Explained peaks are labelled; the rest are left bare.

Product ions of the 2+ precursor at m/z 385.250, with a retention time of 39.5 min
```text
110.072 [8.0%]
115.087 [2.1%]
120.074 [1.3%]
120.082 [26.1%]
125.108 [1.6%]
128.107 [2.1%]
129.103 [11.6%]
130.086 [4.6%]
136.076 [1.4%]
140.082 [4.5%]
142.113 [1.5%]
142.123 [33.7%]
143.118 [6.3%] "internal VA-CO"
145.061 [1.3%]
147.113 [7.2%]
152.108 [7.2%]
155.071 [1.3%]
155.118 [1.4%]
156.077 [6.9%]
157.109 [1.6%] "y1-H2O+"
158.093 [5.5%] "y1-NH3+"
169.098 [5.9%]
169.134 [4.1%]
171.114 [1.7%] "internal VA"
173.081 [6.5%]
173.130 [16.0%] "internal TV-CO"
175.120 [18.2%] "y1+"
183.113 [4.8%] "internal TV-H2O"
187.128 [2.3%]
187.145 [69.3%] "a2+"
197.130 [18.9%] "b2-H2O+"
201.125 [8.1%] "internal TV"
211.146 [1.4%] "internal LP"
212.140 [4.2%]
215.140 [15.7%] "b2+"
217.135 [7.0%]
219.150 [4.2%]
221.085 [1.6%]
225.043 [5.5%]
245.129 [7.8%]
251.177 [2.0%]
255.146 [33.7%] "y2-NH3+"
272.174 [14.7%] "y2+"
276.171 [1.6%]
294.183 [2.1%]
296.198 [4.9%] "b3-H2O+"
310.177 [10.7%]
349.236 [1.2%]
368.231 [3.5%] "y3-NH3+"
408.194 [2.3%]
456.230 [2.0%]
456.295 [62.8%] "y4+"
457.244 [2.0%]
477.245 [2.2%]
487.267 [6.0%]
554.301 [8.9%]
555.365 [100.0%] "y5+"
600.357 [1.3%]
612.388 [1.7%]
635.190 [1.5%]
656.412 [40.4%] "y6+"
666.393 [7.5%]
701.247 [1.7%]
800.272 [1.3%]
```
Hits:
#1 ITVALPR 0.99
Formula: C35H64N10O9
Calculated mass: 768.4858 Da
Matched intensity: 65%
Protein match: DNA polymerase delta catalytic subunit (POLD1, P28340)
Position in protein: 212-218
Protein's organism: Homo sapiens

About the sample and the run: The sample is from Homo sapiens. Proteins were digested with trypsin. The technique used to fragment the peptides was HCD.